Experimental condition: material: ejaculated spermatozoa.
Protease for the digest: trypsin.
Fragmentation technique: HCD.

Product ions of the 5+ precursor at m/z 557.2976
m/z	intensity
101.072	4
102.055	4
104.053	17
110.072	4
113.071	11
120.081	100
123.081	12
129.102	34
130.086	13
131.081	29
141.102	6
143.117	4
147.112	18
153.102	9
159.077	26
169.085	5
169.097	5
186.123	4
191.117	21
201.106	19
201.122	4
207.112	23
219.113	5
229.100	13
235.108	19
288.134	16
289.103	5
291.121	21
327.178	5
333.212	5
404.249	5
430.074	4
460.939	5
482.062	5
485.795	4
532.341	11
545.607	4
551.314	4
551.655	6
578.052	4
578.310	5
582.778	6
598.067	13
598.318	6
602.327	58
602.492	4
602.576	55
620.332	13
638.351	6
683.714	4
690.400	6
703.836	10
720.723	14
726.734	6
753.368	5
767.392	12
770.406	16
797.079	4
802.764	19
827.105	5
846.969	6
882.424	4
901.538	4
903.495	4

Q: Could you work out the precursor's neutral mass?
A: Applying (m/z − 1.00728) × 5 yields 2781.452 Da.

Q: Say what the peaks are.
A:
147.11  y1 +K
333.21  y3 +SV
404.25  y4 +A
532.34  y5 +K
901.54  y8 +QQL
690.40  y12++
846.97  y15++ +NQA
683.71  y18+++ +DKL
726.73  y19+++ +E
770.41  y20+++ +M
802.76  y21+++ +P
159.08  b2 +AS
129.10  y1-H2O
130.09  y1-NH3
288.13  b3-H2O
131.08  a2
101.07  immonium Q
102.06  immonium E
104.05  immonium M
110.07  immonium H
120.08  immonium F

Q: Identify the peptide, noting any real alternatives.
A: ASFAPMEDKLNQAHLEVQQLKASVK [firm]

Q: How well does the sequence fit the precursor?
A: Theoretical m/z 557.2969; mass error +1.2 ppm.

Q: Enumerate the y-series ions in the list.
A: y1, y3, y4, y5, y8, y12, y15, y18, y19, y20 and y21.

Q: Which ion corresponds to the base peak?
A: m/z 120.081 is immonium F: the immonium ion of phenylalanine.